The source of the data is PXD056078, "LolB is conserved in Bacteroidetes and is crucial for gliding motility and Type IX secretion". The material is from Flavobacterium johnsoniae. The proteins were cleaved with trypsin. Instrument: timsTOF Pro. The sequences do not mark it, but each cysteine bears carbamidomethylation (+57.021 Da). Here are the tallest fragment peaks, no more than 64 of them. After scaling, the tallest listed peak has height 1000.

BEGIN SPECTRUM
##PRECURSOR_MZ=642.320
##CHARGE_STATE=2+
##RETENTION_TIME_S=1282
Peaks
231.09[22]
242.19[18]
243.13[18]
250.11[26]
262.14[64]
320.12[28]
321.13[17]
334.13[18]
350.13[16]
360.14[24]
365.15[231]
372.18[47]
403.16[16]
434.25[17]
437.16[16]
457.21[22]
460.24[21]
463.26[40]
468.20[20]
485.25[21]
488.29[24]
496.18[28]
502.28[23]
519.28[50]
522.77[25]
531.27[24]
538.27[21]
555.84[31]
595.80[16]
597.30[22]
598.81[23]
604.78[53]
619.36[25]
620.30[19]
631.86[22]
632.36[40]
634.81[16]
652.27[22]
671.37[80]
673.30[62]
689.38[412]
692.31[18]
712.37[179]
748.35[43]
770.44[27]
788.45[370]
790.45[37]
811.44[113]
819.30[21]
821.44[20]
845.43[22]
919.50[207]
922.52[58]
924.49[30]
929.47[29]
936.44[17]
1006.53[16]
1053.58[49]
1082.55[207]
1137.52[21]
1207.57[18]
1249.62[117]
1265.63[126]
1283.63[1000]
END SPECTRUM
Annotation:
  262.14 y2 +DK
  519.28 y4 +KE
  632.36 y5 +L
  689.38 y6 +G
  788.45 y7 +V
  919.50 y8 +M
  460.24 y8 2+
  1082.55 y9 +Y
  598.81 y10 2+ +N
  365.15 b3 +SNY
  496.18 b4 +M
  652.27 b6 +VG
  1137.52 b10
  671.37 y6-H2O
  770.44 y7-H2O
  1283.63 parent
  242.19 int. LK
Interpretation: SNYMVGLKEDK - 0.99
Formula: C55H90N14O19S; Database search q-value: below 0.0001; From protein: ATP-dependent 6-phosphofructokinase (pfkA, A0A1M5IE94); Position in protein: 289-299; Species: Flavobacterium johnsoniae; Measured neutral mass: 1282.625 Da